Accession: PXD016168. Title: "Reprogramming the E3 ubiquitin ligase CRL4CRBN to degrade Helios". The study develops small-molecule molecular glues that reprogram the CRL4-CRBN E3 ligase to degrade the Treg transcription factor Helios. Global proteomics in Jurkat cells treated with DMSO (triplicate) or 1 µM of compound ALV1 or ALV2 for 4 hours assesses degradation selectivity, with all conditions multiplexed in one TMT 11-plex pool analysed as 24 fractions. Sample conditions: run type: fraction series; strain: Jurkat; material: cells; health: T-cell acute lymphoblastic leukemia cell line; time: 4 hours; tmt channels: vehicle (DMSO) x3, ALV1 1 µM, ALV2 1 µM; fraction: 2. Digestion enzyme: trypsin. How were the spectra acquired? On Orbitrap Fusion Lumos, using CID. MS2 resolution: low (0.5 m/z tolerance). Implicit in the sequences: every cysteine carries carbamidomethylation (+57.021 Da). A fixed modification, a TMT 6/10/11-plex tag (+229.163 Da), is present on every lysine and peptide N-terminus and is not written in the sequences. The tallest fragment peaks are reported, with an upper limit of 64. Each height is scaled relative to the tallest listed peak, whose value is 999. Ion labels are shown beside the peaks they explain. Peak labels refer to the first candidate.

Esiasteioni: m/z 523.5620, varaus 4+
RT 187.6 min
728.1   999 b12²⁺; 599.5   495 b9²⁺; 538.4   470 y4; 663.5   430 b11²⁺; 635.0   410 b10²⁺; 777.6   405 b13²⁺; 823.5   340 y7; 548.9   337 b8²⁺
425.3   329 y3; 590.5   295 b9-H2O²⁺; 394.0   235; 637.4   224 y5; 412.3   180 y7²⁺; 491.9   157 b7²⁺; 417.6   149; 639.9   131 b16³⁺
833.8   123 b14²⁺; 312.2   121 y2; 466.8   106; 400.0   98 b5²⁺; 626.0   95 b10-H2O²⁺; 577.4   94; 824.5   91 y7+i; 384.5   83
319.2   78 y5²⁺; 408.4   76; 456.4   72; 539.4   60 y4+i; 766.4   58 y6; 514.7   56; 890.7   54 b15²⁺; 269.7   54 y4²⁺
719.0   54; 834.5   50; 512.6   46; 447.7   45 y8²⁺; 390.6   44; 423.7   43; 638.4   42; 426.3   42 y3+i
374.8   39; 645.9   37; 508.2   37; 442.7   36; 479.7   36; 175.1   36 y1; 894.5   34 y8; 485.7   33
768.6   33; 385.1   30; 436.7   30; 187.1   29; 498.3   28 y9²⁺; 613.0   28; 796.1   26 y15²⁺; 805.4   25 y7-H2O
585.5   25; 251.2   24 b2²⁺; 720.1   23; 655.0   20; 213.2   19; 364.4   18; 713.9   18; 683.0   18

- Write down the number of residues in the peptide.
  A total of 17 residues.

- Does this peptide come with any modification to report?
  No reportable modification.

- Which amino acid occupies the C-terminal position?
  The residue is arginine (R).

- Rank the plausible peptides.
  RDLIALANTAGEVLLHR
Match probability: 0.99
Alternative assignments: nothing close

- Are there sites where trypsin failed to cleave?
  The sequence shows 1: after R1.

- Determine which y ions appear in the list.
  y1, y2, y3, y4, y5, y6, y7, y8, y9 and y15.